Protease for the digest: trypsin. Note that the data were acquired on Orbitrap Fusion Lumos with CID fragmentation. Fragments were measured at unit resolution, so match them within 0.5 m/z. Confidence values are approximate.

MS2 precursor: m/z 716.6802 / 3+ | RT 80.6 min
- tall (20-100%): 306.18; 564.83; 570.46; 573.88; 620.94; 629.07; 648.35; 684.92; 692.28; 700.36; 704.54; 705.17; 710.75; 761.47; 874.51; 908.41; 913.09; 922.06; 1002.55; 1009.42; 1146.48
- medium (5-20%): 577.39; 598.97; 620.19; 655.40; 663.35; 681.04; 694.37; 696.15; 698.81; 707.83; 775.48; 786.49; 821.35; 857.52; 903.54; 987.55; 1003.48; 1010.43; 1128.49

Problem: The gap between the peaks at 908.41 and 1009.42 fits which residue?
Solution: A difference of 101.01 is observed; it matches threonine (T), residue mass 101.05.

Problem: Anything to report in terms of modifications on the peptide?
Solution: Yes. Reportable: a TMT 6/10/11-plex tag on the N-terminus.

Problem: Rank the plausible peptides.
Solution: (+229.16)-SMEALLQHTSEQEEMR
Conf.: 99%

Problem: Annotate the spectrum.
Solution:
mz,ion
306.18,y2 +MR
692.28,y5 +QEE
821.35,y6 +E
908.41,y7 +S
1009.42,y8 +T
1146.48,y9 +H
573.88,y9^2+
694.37,y11^2+ +LQ
786.49,y13^2+ +AL
577.39,b3 +(+229.16)-SME
648.35,b4 +A
761.47,b5 +L
874.51,b6 +L
1002.55,b7 +Q
570.46,b8^2+ +H
620.94,b9^2+ +T
857.52,b13^2+
922.06,b14^2+ +E
987.55,b15^2+ +M
1128.49,y9-18
655.40,b10-18^2+
913.09,b14-18^2+
710.75,parent-18^3+
1003.48,b7 isotope
1010.43,y8 isotope

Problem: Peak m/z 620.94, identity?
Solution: For m/z 620.94, the assignment is b9^2+: the first 9 residues (SMEALLQHT), charge 2+.